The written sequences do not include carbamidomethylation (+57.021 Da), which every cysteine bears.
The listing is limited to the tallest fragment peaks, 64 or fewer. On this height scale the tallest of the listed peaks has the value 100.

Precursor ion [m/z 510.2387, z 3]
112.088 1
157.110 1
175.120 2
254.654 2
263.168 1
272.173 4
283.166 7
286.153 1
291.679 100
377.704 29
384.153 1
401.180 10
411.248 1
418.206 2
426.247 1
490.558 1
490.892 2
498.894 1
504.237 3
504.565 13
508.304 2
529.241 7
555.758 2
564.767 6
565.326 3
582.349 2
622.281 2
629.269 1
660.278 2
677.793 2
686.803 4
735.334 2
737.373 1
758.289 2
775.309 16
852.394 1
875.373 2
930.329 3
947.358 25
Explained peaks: 175.12 y1, 272.17 y2, 263.17 y4(2+), 582.35 y5, 291.68 y5(2+), 377.70 y7(2+), 564.77 y10(2+), 622.28 y11(2+), 686.80 y12(2+), 286.15 b2, 401.18 b3, 529.24 b4, 660.28 b5, 775.31 b6, 947.36 b8, 629.27 b11(2+), 677.79 b12(2+), 157.11 y1-H2O, 411.25 y3-NH3, 508.30 y4-NH3, 254.65 y4-NH3(2+), 565.33 y5-NH3, 283.17 y5-NH3(2+), 737.37 y7-NH3, 852.39 y8-NH3, 555.76 y10-H2O(2+), 384.15 b3-NH3, 758.29 b6-NH3, 930.33 b8-NH3, 504.24 p-H2O(3+), 504.57 p-NH3(3+), 112.09 immonium R-NH3
Interpretation: REDQMDGDGPRPR
Estimated confidence: 0.99
Calculated mass: 1527.6848 Da; Mass error: +6.2 ppm; Matched intensity: 96%; Cleavages seen: 10 of 12; Measured neutral mass: 1527.694 Da; Stretches of unproven order: G7-D8, P10-R11

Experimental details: In terms of species, the sample is from Homo sapiens. Enzymatic digestion was performed using trypsin. Ion dissociation was performed by HCD.